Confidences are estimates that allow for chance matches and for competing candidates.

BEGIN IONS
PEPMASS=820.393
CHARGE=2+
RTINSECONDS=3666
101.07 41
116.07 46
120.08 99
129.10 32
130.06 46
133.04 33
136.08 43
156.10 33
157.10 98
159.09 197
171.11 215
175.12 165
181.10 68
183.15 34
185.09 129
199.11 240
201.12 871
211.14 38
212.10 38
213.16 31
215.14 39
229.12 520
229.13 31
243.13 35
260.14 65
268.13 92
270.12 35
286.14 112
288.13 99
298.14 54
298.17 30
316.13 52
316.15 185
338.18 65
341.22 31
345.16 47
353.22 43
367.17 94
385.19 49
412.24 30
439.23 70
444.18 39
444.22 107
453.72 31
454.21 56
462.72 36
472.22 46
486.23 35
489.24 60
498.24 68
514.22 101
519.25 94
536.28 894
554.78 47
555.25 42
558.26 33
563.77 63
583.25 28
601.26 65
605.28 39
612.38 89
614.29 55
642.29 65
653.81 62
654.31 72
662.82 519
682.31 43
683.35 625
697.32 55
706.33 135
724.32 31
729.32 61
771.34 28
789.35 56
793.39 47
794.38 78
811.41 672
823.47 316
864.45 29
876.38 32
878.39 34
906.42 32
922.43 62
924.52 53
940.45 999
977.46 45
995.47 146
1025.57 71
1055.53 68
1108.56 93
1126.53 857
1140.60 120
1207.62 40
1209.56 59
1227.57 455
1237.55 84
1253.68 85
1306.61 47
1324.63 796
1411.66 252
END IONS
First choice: DISPTWEQFPTYR (secure, 99%)
Modified residues: none | Molecular formula: C76H106N18O23 | Intensity explained: 80% | Order not shown by the fragments: D1-I2
Labelled peaks: y1 (175.12), y2 (338.18), y3 (439.23), y4 (536.28), y5 (683.35), y6 (811.41), y7 (940.45), y8 (1126.53), y8++ (563.77), y9 (1227.57), y9++ (614.29), y10 (1324.63), y10++ (662.82), y11 (1411.66), y11++ (706.33), b2 (229.12), b3 (316.15), y4-NH3 (519.25), y6-H2O (793.39), y6-NH3 (794.38), y7-H2O (922.43), y8-NH3++ (555.25), y9-H2O (1209.56), y9-H2O++ (605.28), y10-H2O (1306.61), y10-H2O++ (653.81), y10-NH3++ (654.31), y11-H2O++ (697.32), b3-H2O (298.14), b6-H2O (682.31), a2 (201.12), int(SP-CO) (157.10), int(PT-CO) (171.11), int(PT-H2O) (181.10), int(SP) (185.09), int(PT) (199.11), int(TW-CO) (260.14), int(SPT-H2O) (268.13), int(TW-H2O) (270.12), int(SPT) (286.14), int(TW) (288.13), int(ISP) (298.17), int(WE) (316.13), int(PTW-H2O) (367.17), int(PTW) (385.19), int(WEQ) (444.18), int(SPTW) (472.22), int(PTWEQ) (642.29), int(PTWEQF) (789.35), imm. Q (101.07), imm. F (120.08), imm. Y (136.08), imm. W (159.09)

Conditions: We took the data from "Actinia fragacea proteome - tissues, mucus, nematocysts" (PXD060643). The biological source of the sample is Actinia fragacea. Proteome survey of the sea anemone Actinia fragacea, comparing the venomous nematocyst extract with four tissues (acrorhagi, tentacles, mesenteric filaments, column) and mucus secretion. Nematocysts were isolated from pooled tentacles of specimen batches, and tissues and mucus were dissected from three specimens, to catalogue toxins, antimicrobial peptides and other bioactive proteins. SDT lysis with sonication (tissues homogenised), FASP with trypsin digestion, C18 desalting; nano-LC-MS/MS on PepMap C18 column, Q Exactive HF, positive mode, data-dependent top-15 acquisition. Experimental condition: extract: SDT buffer protein extract, trypsin digest. Proteins were proteolysed with trypsin. The peptides were measured on Q Exactive HF.